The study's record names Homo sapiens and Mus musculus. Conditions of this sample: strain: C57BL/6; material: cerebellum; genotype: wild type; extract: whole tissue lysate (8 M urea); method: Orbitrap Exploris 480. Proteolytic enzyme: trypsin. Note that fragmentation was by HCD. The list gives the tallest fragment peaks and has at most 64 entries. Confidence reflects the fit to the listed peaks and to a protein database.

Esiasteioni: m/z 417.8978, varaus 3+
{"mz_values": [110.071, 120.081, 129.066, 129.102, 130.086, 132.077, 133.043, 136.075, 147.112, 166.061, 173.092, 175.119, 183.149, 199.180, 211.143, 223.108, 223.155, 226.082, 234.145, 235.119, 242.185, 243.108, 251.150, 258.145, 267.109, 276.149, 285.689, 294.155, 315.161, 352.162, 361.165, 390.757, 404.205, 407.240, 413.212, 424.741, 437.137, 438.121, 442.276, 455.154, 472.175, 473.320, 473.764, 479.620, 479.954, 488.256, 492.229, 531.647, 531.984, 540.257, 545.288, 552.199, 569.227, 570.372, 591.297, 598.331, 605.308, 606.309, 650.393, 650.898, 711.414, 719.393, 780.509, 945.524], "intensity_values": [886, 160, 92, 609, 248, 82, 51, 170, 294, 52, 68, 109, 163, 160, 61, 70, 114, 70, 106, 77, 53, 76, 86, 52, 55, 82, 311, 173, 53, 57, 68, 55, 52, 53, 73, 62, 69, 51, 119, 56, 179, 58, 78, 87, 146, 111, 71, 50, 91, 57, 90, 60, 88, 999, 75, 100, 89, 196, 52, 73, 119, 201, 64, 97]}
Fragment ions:
129.102 y1-H2O
130.086 y1-NH3
147.112 y1
226.082 b2-NH3
242.185 y2-H2O
243.108 b2
285.689 y5++
390.757 y7++
455.154 b4-NH3
472.175 b4
473.320 y4
552.199 b5-NH3
569.227 b5
570.372 y5
780.509 y7
Best match: NQNDPLPGRIK
Confidence in the match: 0.99
Next best: none found
Molecular formula: C53H90N18O17; Theoretical neutral mass: 1250.6731 Da; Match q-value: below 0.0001; Neutral mass: 1250.672 Da; Order taken from the database: N1-Q2, N3-D4, G8-I10
Probable co-eluting peptide: AGVHIKLPHLGKHEK [z=4] - b2 129.066, y3 413.212, y5 598.331, y6 711.414, y8 945.524